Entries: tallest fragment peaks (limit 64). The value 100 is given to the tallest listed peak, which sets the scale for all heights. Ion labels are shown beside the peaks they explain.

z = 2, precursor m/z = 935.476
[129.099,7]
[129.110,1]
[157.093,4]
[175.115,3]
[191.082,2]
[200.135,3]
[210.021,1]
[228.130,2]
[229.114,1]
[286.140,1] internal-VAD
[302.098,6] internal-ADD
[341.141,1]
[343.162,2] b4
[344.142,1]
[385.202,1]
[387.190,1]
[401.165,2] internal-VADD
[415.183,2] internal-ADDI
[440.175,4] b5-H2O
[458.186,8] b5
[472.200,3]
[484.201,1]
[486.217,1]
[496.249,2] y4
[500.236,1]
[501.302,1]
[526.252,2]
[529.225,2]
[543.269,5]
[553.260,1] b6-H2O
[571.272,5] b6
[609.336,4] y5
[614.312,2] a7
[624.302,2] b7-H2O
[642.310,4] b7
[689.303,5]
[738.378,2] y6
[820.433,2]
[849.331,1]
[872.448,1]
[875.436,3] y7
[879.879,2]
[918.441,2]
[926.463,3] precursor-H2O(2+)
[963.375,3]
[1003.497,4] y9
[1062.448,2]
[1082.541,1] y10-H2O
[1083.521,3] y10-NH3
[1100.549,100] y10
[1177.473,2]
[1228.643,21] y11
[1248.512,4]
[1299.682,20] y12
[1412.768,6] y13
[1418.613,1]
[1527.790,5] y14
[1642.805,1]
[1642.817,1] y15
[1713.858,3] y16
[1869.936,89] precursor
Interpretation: GVADDIAKPGAHELGYTR (0.99)
PTMs: none
Chemical formula: C81H128N24O27
Explained intensity: 81%
Bond coverage: 12 of 17
Protein: Thermostable monoacylglycerol lipase (SRIMR7_30395, A0ABY3Z827)
Precursor neutral mass: 1868.937 Da

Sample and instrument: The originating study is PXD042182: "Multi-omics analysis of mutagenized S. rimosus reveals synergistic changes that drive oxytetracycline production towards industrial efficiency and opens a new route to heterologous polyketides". Sample source (organism): Streptomyces rimosus subsp. rimosus. Recorded for this sample: material: cells. For digestion, trypsin was used. Data were collected on Q Exactive HF. Note that fragments of known charge are reported as if singly charged.